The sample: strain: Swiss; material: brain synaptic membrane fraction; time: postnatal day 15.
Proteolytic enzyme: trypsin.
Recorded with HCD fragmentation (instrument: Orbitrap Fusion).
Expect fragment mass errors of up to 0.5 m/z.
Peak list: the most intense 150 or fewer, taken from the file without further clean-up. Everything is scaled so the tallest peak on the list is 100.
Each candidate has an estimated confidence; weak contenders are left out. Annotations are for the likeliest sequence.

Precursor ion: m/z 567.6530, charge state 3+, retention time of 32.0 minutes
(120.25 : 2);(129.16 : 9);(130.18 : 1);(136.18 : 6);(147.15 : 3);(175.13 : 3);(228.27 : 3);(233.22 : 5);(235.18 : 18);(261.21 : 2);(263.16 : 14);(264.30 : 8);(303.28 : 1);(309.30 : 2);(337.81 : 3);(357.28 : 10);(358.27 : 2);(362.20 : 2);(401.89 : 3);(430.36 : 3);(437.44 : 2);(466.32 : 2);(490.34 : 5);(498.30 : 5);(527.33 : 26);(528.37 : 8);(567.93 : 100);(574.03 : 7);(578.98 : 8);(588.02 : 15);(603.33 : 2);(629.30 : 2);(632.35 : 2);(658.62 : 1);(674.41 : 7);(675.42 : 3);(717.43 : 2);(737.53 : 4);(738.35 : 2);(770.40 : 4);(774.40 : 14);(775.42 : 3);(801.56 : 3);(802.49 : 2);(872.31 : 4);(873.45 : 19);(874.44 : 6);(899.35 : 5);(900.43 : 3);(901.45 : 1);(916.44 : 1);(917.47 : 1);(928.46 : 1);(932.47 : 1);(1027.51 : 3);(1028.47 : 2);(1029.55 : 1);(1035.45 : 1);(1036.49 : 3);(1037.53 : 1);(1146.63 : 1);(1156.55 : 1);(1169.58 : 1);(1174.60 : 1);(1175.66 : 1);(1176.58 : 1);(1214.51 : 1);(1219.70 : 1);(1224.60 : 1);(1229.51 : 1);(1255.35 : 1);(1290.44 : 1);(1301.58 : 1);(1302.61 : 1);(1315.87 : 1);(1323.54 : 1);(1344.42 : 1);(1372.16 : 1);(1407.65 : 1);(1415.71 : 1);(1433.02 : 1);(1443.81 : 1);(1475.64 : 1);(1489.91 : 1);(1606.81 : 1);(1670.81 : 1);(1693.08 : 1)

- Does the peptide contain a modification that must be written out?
  No reportable modification.

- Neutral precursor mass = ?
  Take the m/z, subtract 1.00728, multiply what remains by 3, and you get 1699.937 Da.

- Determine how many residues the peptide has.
  It has 15 residues.

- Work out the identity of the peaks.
  120.25: imm. F | 175.13: y1 | 228.27: b2 | 337.81: y6 2+ | 401.89: y7 2+ | 430.36: y4 | 466.32: y8 2+ | 527.33: y5 | 528.37: y5 isotope | 578.98: b10-H2O 2+ | 588.02: b10 2+ | 674.41: y6 | 675.42: y6 isotope | 737.53: y13 2+ | 770.40: b7 | 801.56: y14 2+ | 899.35: b8 | 900.43: b8 isotope | 1027.51: b9 | 1028.47: b9 isotope | 1174.60: b10

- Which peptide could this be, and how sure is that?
  VQLRSGEEKFPGVVR
ID confidence: confident

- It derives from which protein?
  Ubiquitin carboxyl-terminal hydrolase CYLD (Cyld, Q80TQ2), residues 133 to 147.

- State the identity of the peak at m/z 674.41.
  Ion y6 is the peak at m/z 674.41: the last 6 residues (FPGVVR), charge 1+.